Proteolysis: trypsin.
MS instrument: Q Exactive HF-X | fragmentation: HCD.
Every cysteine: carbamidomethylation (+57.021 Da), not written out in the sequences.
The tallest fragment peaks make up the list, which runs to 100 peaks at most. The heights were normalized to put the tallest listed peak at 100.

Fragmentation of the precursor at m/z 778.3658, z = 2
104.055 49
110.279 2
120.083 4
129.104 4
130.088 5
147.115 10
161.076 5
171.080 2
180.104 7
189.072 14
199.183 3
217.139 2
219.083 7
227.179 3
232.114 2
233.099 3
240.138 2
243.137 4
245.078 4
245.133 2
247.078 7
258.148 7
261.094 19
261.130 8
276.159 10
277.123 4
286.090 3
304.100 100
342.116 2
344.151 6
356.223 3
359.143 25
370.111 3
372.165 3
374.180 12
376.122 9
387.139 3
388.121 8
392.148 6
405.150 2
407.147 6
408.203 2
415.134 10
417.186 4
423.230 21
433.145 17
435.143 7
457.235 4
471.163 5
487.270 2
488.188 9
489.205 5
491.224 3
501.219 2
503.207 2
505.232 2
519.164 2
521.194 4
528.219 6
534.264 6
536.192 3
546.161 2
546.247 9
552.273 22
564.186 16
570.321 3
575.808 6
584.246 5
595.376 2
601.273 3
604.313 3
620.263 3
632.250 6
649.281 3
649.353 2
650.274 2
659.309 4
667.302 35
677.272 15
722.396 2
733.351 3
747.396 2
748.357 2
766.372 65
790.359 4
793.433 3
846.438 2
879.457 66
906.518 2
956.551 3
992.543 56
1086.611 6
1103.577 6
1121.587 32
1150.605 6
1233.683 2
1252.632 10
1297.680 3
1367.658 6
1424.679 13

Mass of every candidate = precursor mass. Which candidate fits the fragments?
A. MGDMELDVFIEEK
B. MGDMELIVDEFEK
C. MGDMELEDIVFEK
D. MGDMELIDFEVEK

Final answer: B, MGDMELIVDEFEK. The b and y ions that match come to 13 for A, 18 for B, 14 for C and 15 for D.

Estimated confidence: near certain, 99%
Explained peaks: immonium M at 104.055, immonium F at 120.083, y1-H2O at 129.104, y1-NH3 at 130.088, y1 at 147.115, a2 at 161.076, b2 at 189.072, internal LI-CO at 199.183, internal DM-CO at 219.083, internal LI at 227.179, internal ME-CO at 233.099, internal EL at 243.137, internal DE at 245.078, internal DM at 247.078, y2-H2O at 258.148, internal ME at 261.094, y2 at 276.159, internal EF at 277.123, b3-H2O at 286.090, b3 at 304.100, internal VDE at 344.151, internal ELI at 356.223, internal MEL at 374.180, internal DME at 376.122, internal DEF at 392.148, a4 at 407.147, y3 at 423.230, internal GDME at 433.145, b4 at 435.143, internal IVDE at 457.235, internal DMEL at 489.205, internal DEFE at 521.194, y4-H2O at 534.264, a5 at 536.192, y4 at 552.273, b5 at 564.186, a6 at 649.281, y5-NH3 at 650.274, y5 at 667.302, b6 at 677.272, y6-H2O at 748.357, y6 at 766.372, b7 at 790.359, y7 at 879.457, y8 at 992.543, y9-H2O at 1103.577, y9 at 1121.587, y10 at 1252.632, y11 at 1367.658, y12 at 1424.679